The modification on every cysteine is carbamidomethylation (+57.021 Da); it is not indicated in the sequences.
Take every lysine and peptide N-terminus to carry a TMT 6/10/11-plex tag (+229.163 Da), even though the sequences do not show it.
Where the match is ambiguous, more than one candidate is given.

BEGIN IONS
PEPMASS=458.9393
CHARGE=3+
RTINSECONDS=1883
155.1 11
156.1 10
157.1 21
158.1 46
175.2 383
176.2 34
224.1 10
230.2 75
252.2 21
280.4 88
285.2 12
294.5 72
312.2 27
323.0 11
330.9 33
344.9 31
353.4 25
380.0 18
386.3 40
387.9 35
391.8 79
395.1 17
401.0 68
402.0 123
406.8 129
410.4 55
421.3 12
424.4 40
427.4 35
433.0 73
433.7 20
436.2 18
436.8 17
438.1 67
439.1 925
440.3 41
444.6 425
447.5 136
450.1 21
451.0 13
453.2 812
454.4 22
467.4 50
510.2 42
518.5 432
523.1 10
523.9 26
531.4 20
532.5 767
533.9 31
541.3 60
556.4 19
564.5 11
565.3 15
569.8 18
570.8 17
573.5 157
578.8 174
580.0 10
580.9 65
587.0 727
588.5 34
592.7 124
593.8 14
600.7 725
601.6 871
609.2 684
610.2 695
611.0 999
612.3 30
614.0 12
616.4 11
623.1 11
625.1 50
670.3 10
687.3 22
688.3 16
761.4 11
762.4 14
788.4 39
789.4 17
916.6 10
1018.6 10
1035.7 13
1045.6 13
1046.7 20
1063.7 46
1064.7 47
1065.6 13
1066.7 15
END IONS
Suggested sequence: KTNNFHR - very strong
PTMs: only the fixed ones | Matched intensity: 28% | Backbone bonds with an ion: 5 of 6 | Source protein: Ribosomal protein L32 (PAPYR_203, A0ABQ8UV44) | Observed mass: 1373.796 Da
Labelled peaks: 158.1: y1-NH3; 175.2: y1; 312.2: y2; 402.0: b3 2+; 453.2: precursor-H2O 3+; 532.5: b5 2+; 573.5: y4; 600.7: b6 2+; 687.3: y5; 788.4: y6; 789.4: y6 iso1; 1063.7: b5

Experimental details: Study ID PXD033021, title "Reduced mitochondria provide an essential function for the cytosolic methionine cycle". The specimen is from Paratrimastix pyriformis. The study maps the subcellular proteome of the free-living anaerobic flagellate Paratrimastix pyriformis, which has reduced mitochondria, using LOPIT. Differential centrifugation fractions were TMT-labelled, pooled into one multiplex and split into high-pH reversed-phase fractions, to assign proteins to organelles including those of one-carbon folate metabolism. Conditions of this sample: material: cells; tmt channels: differential centrifugation subcellular fractions (LOPIT). The digestion used trypsin. Instrument used: Orbitrap Fusion. Fragmentation used: CID. Expect fragment mass errors of up to 0.5 m/z.